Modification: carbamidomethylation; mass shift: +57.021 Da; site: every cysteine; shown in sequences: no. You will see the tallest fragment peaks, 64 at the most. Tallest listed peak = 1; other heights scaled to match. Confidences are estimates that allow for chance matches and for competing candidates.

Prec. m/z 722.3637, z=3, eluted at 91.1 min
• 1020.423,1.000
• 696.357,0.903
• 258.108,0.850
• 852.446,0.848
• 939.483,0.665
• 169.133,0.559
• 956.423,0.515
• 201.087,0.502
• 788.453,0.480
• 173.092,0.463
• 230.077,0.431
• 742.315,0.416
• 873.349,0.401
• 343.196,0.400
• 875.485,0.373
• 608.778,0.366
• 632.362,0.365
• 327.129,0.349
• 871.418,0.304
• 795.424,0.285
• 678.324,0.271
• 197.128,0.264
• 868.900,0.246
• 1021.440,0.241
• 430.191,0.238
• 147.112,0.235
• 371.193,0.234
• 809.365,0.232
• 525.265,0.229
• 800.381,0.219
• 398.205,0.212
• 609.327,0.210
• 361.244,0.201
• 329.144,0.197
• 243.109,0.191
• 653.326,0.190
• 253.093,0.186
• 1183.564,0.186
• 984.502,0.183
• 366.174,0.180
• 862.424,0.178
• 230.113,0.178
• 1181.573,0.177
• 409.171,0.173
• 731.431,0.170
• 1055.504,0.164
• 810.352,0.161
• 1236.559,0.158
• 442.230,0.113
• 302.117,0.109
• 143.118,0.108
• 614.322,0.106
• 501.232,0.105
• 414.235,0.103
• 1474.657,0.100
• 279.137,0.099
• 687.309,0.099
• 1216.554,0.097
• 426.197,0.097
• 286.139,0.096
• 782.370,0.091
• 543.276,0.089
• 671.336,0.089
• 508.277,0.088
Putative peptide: AEGLATQEALNQSGVSTM[Oxidation]TLK (confidence 99%)
Modifications: oxidation on M18
Chemical formula: C89H153N25O35S
Theoretical neutral mass: 2164.0682 Da
Matched intensity: 57%
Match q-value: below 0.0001
From protein: Glucose-6-phosphate isomerase (B9G79_14760, A0A1Z3NBC0)
Location: 334-354
Protein's organism: Bdellovibrio bacteriovorus
Residues the ladder does not order: A1-E2, N11-Q12, T19-L20
Matched peaks: 147.112 = y1; 173.092 = a2; 201.087 = b2; 230.113 = a3; 243.109 = NQ internal; 258.108 = b3; 329.144 = QEA internal; 343.196 = a4; 361.244 = y3; 371.193 = b4; 414.235 = a5; 430.191 = ATQE internal; 442.230 = b5; 508.277 = y4; 525.265 = b6-H2O; 543.276 = b6; 609.327 = y5; 632.362 = y6-CH4SO; 653.326 = b7-H2O; 671.336 = b7; 696.357 = y6; 731.431 = y7-CH4SO; 782.370 = b8-H2O; 788.453 = y8-CH4SO; 795.424 = y7; 800.381 = b8; 852.446 = y8; 862.424 = y16^2; 871.418 = b9; 875.485 = y9-CH4SO; 939.483 = y9; 984.502 = b10; 1181.573 = y11
Another precursor seems to contribute: DNPVFMGM[Oxidation]GYGNK (2+), giving 230.077 = b2; 327.129 = b3; 426.197 = b4; 742.315 = y7; 1020.423 = y9; 1216.554 = y11

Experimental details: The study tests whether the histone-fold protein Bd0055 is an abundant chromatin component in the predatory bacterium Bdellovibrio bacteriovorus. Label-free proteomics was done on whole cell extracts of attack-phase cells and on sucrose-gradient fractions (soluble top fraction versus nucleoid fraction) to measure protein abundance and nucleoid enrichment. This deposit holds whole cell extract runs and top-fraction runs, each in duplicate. Sample details: organism: Bdellovibrio bacteriovorus; material: cells; extract: whole cell extract; method: Q Exactive, HCD, 120 min gradient. Proteins were digested with trypsin. MS/MS fragmentation: HCD.